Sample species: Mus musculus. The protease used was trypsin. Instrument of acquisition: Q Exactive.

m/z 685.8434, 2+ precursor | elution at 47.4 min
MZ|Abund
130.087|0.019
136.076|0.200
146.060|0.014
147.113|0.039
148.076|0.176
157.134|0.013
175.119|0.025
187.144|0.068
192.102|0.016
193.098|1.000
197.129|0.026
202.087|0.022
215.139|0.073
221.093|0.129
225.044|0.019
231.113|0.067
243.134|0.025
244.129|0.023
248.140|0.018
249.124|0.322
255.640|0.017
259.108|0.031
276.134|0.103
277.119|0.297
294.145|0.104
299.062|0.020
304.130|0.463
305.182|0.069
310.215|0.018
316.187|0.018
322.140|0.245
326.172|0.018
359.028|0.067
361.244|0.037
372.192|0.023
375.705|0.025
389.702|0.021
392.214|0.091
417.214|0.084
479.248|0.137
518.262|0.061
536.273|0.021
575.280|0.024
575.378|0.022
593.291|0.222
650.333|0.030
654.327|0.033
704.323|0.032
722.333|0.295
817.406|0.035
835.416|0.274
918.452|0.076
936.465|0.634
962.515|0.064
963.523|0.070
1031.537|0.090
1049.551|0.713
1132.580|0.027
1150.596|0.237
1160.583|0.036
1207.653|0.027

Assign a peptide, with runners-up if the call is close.
- (+57.02)-YTLTLENSSGTK	very likely

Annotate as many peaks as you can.
* 147.113 = y1
* 305.182 = y3
* 392.214 = y4
* 479.248 = y5
* 593.291 = y6
* 722.333 = y7
* 835.416 = y8
* 936.465 = y9
* 1049.551 = y10
* 1150.596 = y11
* 221.093 = b1
* 322.140 = b2
* 536.273 = b4
* 130.087 = y1-NH3
* 575.280 = y6-H2O
* 704.323 = y7-H2O
* 817.406 = y8-H2O
* 918.452 = y9-H2O
* 1031.537 = y10-H2O
* 1132.580 = y11-H2O
* 304.130 = b2-H2O
* 417.214 = b3-H2O
* 518.262 = b4-H2O
* 193.098 = a1
* 294.145 = a2
* 187.144 = internal TL-CO
* 197.129 = internal TL-H2O
* 215.139 = internal TL
* 243.134 = internal LE
* 316.187 = internal TLT
* 136.076 = imm. Y